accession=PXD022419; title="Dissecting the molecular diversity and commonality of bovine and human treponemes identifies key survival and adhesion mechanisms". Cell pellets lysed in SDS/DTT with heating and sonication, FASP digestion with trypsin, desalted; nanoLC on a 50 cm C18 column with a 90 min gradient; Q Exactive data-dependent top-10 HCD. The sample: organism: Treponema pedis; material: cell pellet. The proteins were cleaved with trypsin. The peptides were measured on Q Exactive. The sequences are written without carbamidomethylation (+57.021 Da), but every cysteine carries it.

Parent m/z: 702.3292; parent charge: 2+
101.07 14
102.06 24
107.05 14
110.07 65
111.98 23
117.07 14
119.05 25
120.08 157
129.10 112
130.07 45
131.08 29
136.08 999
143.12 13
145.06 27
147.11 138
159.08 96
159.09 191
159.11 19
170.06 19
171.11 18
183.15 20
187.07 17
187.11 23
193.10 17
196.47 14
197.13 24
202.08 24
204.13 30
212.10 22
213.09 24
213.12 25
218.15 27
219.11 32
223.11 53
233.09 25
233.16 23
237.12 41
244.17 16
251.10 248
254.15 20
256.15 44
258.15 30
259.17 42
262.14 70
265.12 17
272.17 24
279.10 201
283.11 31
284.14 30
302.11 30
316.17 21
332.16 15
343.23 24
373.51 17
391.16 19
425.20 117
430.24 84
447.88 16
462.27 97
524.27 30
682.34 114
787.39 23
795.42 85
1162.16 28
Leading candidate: GSYDWISAVYDK [confident, 99%]
Elemental formula: C65H90N14O21
Calculated mass: 1402.6405 Da
Matched intensity: 66%
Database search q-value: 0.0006
Measured neutral mass: 1402.644 Da
Residues the ladder does not order: G1-S2, Y3-W5, S7-A8
Ions assigned: 117.07 -> a2; 129.10 -> y1-H2O; 131.08 -> int SA-CO; 136.08 -> imm Y; 143.12 -> int AV-CO; 145.06 -> b2; 147.11 -> y1; 159.08 -> int SA; 159.09 -> imm W; 171.11 -> int AV; 223.11 -> int SY-CO; 233.09 -> int SY-H2O; 251.10 -> int SY; 258.15 -> int SAV; 262.14 -> y2; 279.10 -> int YD; 302.11 -> int DW; 425.20 -> y3; 524.27 -> y4; 682.34 -> y6; 795.42 -> y7